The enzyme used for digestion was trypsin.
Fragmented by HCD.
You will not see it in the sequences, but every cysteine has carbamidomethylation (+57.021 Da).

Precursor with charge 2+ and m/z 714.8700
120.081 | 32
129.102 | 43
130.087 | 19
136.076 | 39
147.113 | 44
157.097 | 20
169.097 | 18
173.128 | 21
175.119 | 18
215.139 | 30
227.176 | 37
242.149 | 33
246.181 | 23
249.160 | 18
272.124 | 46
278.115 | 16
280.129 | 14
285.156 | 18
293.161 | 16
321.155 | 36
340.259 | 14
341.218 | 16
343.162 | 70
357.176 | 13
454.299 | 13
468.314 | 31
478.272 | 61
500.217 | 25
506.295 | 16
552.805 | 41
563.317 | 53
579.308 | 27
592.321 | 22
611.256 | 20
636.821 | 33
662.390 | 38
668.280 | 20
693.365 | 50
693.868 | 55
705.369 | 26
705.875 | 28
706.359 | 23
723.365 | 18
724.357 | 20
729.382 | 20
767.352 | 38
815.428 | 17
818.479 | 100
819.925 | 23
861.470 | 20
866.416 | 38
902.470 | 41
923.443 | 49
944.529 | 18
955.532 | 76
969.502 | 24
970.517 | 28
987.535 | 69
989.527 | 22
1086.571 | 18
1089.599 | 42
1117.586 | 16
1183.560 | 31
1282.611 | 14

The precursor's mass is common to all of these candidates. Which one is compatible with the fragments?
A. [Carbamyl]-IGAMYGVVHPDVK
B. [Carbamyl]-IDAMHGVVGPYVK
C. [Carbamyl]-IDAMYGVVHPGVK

Option B, [Carbamyl]-IDAMHGVVGPYVK. The matched b and y ions number 7 for A, 21 for B and 12 for C.

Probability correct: 99%
Fragment annotation: 147.113 = y1; 246.181 = y2; 506.295 = y4; 563.317 = y5; 662.390 = y6; 818.479 = y8; 955.532 = y9; 478.272 = y9 2+; 1086.571 = y10; 579.308 = y11 2+; 636.821 = y12 2+; 157.097 = b1; 272.124 = b2; 343.162 = b3; 611.256 = b5; 668.280 = b6; 767.352 = b7; 866.416 = b8; 923.443 = b9; 1183.560 = b11; 1282.611 = b12; 130.087 = y1-NH3; 129.102 = a1; 705.875 = prec-H2O 2+; 706.359 = prec-NH3 2+; 136.076 = imm Y